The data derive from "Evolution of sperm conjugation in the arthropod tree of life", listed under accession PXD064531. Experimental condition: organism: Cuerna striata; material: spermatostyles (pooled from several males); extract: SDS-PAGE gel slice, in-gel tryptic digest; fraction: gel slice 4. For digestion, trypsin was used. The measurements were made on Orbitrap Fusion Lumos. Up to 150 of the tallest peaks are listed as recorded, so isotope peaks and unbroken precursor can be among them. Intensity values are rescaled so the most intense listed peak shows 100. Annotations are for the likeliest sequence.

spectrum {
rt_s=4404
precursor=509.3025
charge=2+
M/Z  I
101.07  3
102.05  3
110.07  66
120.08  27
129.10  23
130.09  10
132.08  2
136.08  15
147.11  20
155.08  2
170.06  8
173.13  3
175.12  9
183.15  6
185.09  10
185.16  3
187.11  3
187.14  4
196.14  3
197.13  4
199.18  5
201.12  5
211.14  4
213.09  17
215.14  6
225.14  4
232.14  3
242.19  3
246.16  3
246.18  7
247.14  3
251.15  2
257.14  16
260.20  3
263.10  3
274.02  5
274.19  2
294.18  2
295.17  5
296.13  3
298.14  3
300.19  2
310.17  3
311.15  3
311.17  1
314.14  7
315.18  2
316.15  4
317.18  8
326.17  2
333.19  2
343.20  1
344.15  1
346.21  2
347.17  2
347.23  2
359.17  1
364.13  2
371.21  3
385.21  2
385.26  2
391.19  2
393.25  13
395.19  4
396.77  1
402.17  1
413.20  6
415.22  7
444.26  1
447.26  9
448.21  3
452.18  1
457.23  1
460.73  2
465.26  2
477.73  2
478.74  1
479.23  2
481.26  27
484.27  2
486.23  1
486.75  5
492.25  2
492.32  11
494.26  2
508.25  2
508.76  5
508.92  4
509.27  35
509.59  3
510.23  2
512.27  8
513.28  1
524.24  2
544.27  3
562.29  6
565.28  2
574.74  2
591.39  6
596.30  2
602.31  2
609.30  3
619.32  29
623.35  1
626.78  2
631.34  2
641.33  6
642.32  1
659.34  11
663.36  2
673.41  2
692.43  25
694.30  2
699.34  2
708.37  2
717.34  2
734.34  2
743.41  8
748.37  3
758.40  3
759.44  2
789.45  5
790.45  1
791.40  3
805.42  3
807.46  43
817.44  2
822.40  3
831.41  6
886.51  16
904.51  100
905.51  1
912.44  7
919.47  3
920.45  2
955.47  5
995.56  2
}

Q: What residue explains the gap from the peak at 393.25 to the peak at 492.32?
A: Observed difference: 99.07. Matching residue: valine (V). Residue mass: 99.07.

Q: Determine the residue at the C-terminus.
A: K, that is, lysine.

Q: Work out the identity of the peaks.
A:
- y1, 147.11
- y2, 246.18
- y3, 393.25
- y4, 492.32
- y5, 591.39
- y6, 692.43
- y7, 807.46
- y8, 904.51
- b2, 211.14
- b3, 326.17
- y1-H2O, 129.10
- y1-NH3, 130.09
- y7-H2O, 789.45
- y8-H2O, 886.51
- a2, 183.15
- PDT-H2O internal, 296.13
- DTV-H2O internal, 298.14
- TVV internal, 300.19
- PDT internal, 314.14
- DTV internal, 316.15
- VVF internal, 346.21
- PDTV internal, 413.20
- DTVV internal, 415.22
- TVVF internal, 447.26
- PDTVV internal, 512.27
- PDTVVF internal, 659.34
- immonium F, 120.08
- y7-H2O isotope, 790.45
- y8 isotope, 905.51

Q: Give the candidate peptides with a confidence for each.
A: LPDTVVFVK
Reliability: 99%

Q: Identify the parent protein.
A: Thioredoxin domain-containing protein 17 (g.16928, A0A1B6GSX8, Cuerna arida), residues 60 to 68.

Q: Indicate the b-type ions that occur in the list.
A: b2 and b3.

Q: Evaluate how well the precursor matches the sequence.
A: The error is -0.2 ppm, given a calculated m/z of 509.3026.